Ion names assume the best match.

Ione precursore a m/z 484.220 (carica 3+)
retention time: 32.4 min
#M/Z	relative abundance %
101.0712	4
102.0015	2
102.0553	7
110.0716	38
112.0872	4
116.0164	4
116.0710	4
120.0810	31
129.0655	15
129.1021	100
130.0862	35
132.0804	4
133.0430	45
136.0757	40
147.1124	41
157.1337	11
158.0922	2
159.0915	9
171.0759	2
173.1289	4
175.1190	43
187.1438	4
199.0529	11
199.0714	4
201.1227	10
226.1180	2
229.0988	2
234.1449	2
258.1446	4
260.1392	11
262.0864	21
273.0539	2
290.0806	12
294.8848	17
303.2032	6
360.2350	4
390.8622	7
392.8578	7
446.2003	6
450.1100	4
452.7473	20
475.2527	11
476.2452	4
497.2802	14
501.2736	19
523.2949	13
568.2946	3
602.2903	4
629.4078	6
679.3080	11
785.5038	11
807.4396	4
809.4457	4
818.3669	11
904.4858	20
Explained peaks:
mz,ion
147.1124,y1 +K
303.2032,y3 +GV
475.2527,y5 +GD
807.4396,y8 +GFK
904.4858,y9 +P
452.7473,y9 2+
501.2736,y10 2+ +P
290.0806,b2 +C(+57.02)E
450.1100,b3 +C(+57.02)
129.1021,y1-H2O
130.0862,y1-NH3
133.0430,a1
262.0864,a2
602.2903,PGFKGD internal
102.0553,imm. E
120.0810,imm. F
Suggested sequence: C(+57.02)EC(+57.02)PPGFKGDGVK
Confidence: 0.99
Mods: carbamidomethylation on C1 and carbamidomethylation on C3; Chemical formula: C61H95N17O20S2; Cleavages seen: 7 of 12; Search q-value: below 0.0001; Neutral mass: 1449.638 Da

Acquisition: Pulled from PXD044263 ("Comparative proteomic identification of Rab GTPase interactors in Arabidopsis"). Organism(s): Arabidopsis thaliana. The sample: strain: Col-0; material: roots; treatment: naphthyl acetic acid; dose: 5 µM; time: 3 days after treatment (17 days growth); medium: 0.3x Murashige and Skoog, 1% sucrose, liquid; extract: anti-GFP co-immunoprecipitation of crosslinked microsomes. Protease: trypsin. For these measurements the instrument was Q Exactive.